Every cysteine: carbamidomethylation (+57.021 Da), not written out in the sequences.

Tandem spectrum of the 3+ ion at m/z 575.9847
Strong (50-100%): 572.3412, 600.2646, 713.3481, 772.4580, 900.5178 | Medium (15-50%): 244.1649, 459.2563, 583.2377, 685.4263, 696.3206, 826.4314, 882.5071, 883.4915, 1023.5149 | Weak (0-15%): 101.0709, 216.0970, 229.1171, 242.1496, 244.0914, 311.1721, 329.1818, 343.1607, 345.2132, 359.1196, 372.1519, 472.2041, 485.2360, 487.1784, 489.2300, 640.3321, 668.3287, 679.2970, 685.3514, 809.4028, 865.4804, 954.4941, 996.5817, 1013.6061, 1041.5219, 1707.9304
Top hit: LDNEQIIQSLLNTPK
Reliability: confident
Modifications: none | Molecular formula: C75H128N20O26 | Monoisotopic mass: 1724.9309 Da | Bonds covered: 12 of 14 | Measured neutral mass: 1724.932 Da | Residues the ladder does not order: L1-D2, P14-K15
Fragment assignments: 244.1649 = y_2; 345.2132 = y_3; 459.2563 = y_4; 572.3412 = y_5; 685.4263 = y_6; 772.4580 = y_7; 900.5178 = y_8; 1013.6061 = y_9; 229.1171 = b_2; 343.1607 = b_3; 472.2041 = b_4; 600.2646 = b_5; 713.3481 = b_6; 826.4314 = b_7; 954.4941 = b_8; 1041.5219 = b_9; 882.5071 = y_8-H2O; 883.4915 = y_8-NH3; 996.5817 = y_9-NH3; 583.2377 = b_5-NH3; 696.3206 = b_6-NH3; 809.4028 = b_7-NH3; 1023.5149 = b_9-H2O; 685.3514 = a_6; 216.0970 = int. QS; 242.1496 = int. QI; 244.0914 = int. NE; 311.1721 = int. IQS-H2O; 329.1818 = int. IQS; 359.1196 = int. DNE; 372.1519 = int. NEQ; 485.2360 = int. NEQI; 487.1784 = int. DNEQ; 101.0709 = imm. Q

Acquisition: The sample under study is from Schistosoma haematobium. The protein sample was treated with trypsin for digestion. The measurements were made on TripleTOF 5600.